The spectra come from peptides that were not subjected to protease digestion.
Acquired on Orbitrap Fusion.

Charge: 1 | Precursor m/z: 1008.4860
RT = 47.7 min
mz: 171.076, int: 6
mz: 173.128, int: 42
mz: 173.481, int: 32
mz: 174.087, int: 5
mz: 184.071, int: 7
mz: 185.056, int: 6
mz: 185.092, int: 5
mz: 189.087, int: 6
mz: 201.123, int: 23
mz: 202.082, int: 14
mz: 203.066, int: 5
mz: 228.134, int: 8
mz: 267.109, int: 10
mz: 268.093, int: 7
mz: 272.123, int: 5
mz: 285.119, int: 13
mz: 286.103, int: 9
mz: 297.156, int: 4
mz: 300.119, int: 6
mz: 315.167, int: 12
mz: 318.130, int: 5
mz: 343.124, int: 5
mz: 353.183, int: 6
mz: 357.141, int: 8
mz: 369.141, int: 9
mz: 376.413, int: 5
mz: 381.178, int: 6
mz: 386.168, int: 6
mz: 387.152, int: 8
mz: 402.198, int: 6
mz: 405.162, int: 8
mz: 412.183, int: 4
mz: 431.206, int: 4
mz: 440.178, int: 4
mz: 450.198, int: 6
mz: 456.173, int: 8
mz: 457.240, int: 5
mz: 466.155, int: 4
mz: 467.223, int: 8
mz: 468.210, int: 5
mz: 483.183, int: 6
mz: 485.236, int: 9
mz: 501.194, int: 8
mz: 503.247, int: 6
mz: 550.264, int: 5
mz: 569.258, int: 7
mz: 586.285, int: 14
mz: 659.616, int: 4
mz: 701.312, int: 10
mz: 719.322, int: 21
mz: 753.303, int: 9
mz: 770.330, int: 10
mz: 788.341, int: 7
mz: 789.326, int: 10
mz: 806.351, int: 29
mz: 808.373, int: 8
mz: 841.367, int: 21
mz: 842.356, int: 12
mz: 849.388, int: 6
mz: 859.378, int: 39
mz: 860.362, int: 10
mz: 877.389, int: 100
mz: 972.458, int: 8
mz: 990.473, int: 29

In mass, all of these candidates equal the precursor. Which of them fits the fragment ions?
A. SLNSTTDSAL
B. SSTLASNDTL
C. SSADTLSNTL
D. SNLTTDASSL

SLNSTTDSAL, candidate A.

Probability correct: 99%
Interpreted peaks:
mz,ion
808.37,y_8+
201.12,b_2+
315.17,b_3+
402.20,b_4+
503.25,b_5+
719.32,b_7+
806.35,b_8+
877.39,b_9+
485.24,b_5-H2O+
586.29,b_6-H2O+
701.31,b_7-H2O+
788.34,b_8-H2O+
789.33,b_8-NH3+
859.38,b_9-H2O+
860.36,b_9-NH3+
173.13,a_2+
990.47,prec-H2O+
171.08,ST-H2O internal
174.09,NS-CO internal
184.07,NS-H2O internal
185.06,DS-H2O internal
189.09,ST internal
202.08,NS internal
203.07,DS internal
228.13,LN internal
300.12,TTD-H2O internal
318.13,TTD internal
405.16,STTD internal